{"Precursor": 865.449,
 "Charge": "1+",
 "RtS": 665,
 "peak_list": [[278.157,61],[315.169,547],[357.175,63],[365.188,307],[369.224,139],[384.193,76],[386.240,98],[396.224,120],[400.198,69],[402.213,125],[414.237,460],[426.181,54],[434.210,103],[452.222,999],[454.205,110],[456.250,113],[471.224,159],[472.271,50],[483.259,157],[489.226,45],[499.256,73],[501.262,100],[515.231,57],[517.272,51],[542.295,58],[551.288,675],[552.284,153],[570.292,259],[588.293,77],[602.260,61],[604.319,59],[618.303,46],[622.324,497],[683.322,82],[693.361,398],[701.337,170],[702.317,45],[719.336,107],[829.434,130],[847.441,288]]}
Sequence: ATAAVSSMK [confident, 99%]
Calculated monoisotopic mass: 864.4375 Da | Bonds covered: 7 of 8 | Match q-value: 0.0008 | Protein's organism: Homo sapiens
Assigned peaks: y4 452.222; y5 551.288; b4 315.169; y6 622.324; b5 414.237; y7 693.361; y3 365.188; parent-18 847.441; b7-18 570.292; b8-18 701.337; b6-18 483.259; y5 13C 552.284; b5-18 396.224; b8 719.336; y4-18 434.210; b6 501.262; a5 386.240; b7 588.293; y2 278.157; y6-18 604.319

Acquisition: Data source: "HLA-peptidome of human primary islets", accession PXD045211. Sample: Homo sapiens. Sample details: material: pancreatic islets; clinical group: non-diabetic donor; treatment: none (untreated); extract: HLA class I-bound peptides (W6/32 immunoprecipitation). A protease was not used on the sample before the peptides were measured. Measured on timsTOF SCP.